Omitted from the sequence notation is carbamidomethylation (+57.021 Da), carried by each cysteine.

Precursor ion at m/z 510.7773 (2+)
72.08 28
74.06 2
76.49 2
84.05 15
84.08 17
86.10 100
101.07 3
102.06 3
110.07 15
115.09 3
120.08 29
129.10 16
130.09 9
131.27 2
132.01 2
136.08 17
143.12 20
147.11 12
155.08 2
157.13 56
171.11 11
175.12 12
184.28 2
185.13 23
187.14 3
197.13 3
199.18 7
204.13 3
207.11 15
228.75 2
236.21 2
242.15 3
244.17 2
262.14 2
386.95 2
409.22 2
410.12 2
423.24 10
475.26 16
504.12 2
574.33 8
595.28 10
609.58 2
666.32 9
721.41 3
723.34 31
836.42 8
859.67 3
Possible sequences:
#1 ALLGAGDTFR: 99%
Modifications: none | Molecular formula: C45H73N13O14 | Precursor mass error: +0.1 ppm | Cleavages seen: 7 of 9 | Protein's organism: Helicobacter pylori | Precursor neutral mass: 1019.540 Da | Residues the ladder does not order: G6-D7, T8-F9
Fragment assignments: [(86.10, "immonium L/I"), (157.13, "a2"), (723.34, "y7"), (120.08, "immonium F"), (185.13, "b2"), (143.12, "internal-LG-CO"), (475.26, "y9(2+)"), (175.12, "y1"), (171.11, "internal-LG"), (595.28, "y5"), (423.24, "y3"), (666.32, "y6"), (836.42, "y8"), (242.15, "internal-LGA"), (74.06, "immonium T")]

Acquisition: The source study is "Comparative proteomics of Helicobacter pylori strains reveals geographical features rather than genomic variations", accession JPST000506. Conditions of this sample: organism: Helicobacter pylori. Protease used: trypsin.